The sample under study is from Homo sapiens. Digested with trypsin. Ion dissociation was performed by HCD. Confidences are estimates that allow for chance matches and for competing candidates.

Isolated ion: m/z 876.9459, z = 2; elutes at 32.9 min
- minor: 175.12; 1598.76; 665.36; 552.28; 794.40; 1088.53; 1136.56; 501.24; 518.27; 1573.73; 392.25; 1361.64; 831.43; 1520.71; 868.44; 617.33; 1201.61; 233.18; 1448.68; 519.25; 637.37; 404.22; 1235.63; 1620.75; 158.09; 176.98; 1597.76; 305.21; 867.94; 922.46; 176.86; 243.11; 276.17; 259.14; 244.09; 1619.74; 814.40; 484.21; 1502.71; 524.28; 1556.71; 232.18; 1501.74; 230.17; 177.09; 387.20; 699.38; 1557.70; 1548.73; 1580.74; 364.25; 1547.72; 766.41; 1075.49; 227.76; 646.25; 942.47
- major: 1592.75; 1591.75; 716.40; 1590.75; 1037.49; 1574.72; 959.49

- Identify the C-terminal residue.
  It is arginine (R).

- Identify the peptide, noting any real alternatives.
  [+304.2071]-SC[+57.0215]IEQDVVNQTR, probability 0.99

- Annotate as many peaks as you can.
  - 158.09: y1-NH3
- 175.12: y1
- 243.11: int. NQ
- 244.09: int. QD
- 259.14: y2-NH3
- 276.17: y2
- 305.21: cleaved tag
- 364.25: a1
- 387.20: y3-NH3
- 392.25: b1
- 404.22: y3
- 501.24: y4-NH3
- 518.27: y4
- 524.28: a2
- 552.28: b2
- 617.33: y5
- 637.37: a3
- 665.36: b3
- 699.38: y6-NH3
- 716.40: y6
- 766.41: a4
- 794.40: b4
- 814.40: y7-NH3
- 831.43: y7
- 867.94: p-H2O²⁺
- 868.44: p-NH3²⁺
- 922.46: b5
- 942.47: y8-NH3
- 959.49: y8
- 1037.49: b6
- 1088.53: y9
- 1136.56: b7
- 1201.61: y10
- 1235.63: b8
- 1361.64: y11

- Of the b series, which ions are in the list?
  b1, b2, b3, b4, b5, b6, b7 and b8.

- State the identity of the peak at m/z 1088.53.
  That peak, m/z 1088.53, is y9: the last 9 residues (EQDVVNQTR), charge 1+.